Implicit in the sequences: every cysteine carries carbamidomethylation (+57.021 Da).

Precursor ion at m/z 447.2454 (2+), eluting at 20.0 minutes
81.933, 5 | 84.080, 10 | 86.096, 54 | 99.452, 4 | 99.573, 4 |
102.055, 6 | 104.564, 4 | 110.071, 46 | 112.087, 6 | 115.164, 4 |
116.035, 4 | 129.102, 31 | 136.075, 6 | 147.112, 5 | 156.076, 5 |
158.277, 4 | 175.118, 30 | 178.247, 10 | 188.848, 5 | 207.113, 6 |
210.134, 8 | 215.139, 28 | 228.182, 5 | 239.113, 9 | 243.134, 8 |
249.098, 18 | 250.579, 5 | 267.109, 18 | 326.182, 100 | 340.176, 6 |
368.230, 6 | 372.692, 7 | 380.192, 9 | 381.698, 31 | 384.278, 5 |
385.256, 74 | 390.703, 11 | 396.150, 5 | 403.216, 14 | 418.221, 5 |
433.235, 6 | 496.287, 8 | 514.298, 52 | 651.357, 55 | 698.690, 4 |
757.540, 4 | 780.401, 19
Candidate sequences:
1) IEHEPIR | confident
Formula: C39H64N12O12
Precursor error: -0.5 ppm
Intensity explained: 77%
Bonds covered: 5 of 6
Precursor neutral mass: 892.476 Da
Termini: one end was not made by the enzyme
Order not fixed by the main ion series: P5-I6
Matched peaks:
imm(L/I): 86.096
imm(E): 102.055
imm(H): 110.071
imm(R-NH3): 112.087
y(1): 175.118
a(2): 215.139
EH-CO internal: 239.113
b(2): 243.134
EH-H2O internal: 249.098
EH internal: 267.109
y(5)^2: 326.182
y(3)-NH3: 368.230
b(3): 380.192
y(6)-H2O^2: 381.698
y(3): 385.256
y(6)^2: 390.703
EHE internal: 396.150
y(4)-H2O: 496.287
y(4): 514.298
y(5): 651.357
y(6): 780.401

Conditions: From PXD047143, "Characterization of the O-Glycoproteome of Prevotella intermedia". The sample material stems from Prevotella intermedia ATCC 25611 = DSM 20706. Conditions of this sample: strain: ATCC 25611. enzyme=trypsin. The instrument in this experiment was Orbitrap Fusion Lumos.